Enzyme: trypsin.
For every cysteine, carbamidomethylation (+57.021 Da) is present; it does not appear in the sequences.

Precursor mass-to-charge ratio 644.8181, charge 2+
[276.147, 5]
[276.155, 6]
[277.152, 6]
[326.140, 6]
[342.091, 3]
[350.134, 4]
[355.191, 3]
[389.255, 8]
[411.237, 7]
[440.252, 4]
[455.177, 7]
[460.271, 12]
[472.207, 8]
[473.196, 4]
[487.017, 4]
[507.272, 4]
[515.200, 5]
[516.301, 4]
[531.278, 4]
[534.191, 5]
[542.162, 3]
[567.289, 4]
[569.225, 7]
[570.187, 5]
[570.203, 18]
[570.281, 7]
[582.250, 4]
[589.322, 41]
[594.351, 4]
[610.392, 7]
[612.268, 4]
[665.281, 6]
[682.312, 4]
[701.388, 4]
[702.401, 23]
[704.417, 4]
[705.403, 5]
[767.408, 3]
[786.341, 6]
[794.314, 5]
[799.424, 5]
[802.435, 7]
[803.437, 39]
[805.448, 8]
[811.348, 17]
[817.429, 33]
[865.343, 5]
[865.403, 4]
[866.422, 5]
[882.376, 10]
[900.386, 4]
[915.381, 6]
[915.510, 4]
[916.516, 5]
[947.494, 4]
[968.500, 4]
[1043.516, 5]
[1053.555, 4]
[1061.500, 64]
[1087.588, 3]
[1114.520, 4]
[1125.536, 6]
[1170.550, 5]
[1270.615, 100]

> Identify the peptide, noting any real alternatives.
1. QVDEDLEALEK - secure

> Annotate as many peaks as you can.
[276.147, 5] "unknown"
[276.155, 6] "y(2)"
[277.152, 6] "unknown"
[326.140, 6] "b(3)-NH3"
[342.091, 3] "unknown"
[350.134, 4] "unknown"
[355.191, 3] "unknown"
[389.255, 8] "unknown"
[411.237, 7] "unknown"
[440.252, 4] "unknown"
[455.177, 7] "b(4)-NH3"
[460.271, 12] "y(4)"
[472.207, 8] "b(4)"
[473.196, 4] "unknown"
[487.017, 4] "unknown"
[507.272, 4] "unknown"
[515.200, 5] "unknown"
[516.301, 4] "unknown"
[531.278, 4] "unknown"
[534.191, 5] "unknown"
[542.162, 3] "unknown"
[567.289, 4] "unknown"
[569.225, 7] "b(5)-H2O"
[570.187, 5] "unknown"
[570.203, 18] "b(5)-NH3"
[570.281, 7] "unknown"
[582.250, 4] "unknown"
[589.322, 41] "y(5)"
[594.351, 4] "unknown"
[610.392, 7] "unknown"
[612.268, 4] "unknown"
[665.281, 6] "unknown"
[682.312, 4] "b(6)-H2O"
[701.388, 4] "unknown"
[702.401, 23] "y(6)"
[704.417, 4] "unknown"
[705.403, 5] "unknown"
[767.408, 3] "unknown"
[786.341, 6] "unknown"
[794.314, 5] "unknown"
[799.424, 5] "y(7)-H2O"
[802.435, 7] "unknown"
[803.437, 39] "unknown"
[805.448, 8] "unknown"
[811.348, 17] "b(7)-H2O"
[817.429, 33] "y(7)"
[865.343, 5] "unknown"
[865.403, 4] "unknown"
[866.422, 5] "unknown"
[882.376, 10] "b(8)-H2O"
[900.386, 4] "b(8)"
[915.381, 6] "unknown"
[915.510, 4] "unknown"
[916.516, 5] "unknown"
[947.494, 4] "unknown"
[968.500, 4] "unknown"
[1043.516, 5] "unknown"
[1053.555, 4] "unknown"
[1061.500, 64] "y(9)"
[1087.588, 3] "unknown"
[1114.520, 4] "unknown"
[1125.536, 6] "unknown"
[1170.550, 5] "unknown"
[1270.615, 100] "unknown"

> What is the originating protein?
oligopeptidase A (LOC104245923, A0A1U7YL20, Nicotiana sylvestris), residues 121 to 131; the same sequence is also encoded elsewhere (other genes: 3).

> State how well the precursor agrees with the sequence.
m/z calculated: 644.8170. Resulting error: +1.7 ppm.